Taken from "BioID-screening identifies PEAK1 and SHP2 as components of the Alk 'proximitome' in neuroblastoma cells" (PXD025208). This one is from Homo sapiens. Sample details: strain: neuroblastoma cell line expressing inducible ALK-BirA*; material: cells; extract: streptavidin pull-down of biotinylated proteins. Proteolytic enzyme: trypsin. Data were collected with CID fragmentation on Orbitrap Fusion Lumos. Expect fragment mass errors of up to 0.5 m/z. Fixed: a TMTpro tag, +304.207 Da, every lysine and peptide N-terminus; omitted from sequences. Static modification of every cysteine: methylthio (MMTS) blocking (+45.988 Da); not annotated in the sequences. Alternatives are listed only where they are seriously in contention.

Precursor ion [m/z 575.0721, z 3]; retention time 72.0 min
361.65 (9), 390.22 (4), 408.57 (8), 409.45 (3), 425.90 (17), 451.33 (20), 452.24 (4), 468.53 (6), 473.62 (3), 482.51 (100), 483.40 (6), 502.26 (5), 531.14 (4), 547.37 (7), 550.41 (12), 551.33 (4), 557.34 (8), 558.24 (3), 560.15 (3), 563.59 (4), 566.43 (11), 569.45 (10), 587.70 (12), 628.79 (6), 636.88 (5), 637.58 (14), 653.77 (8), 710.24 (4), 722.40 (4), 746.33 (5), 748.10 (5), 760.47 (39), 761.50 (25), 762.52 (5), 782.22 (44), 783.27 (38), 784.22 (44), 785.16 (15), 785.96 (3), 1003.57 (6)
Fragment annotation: 451.33 y1+ +K, 550.41 y2+ +V, 760.47 y4+ +PL, 653.77 y6++ +KI, 425.90 b2++ +LK, 482.51 b3++ +I, 531.14 b4++ +P, 587.70 b5++ +L, 636.88 b6++ +V, 390.22 a1+, 569.45 precursor-H2O+++, 452.24 y1+ 13C, 551.33 y2+ 13C, 761.50 y4+ 13C
Putative peptide: LKIPLVK, very strong
Mods: only the fixed ones
Chemical formula: C64[13C]21H150N12[15N]6O17
Bonds covered: 6 of 6
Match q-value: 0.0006
Species: Homo sapiens
Measured neutral mass: 1722.194 Da
Residues the ladder does not order: none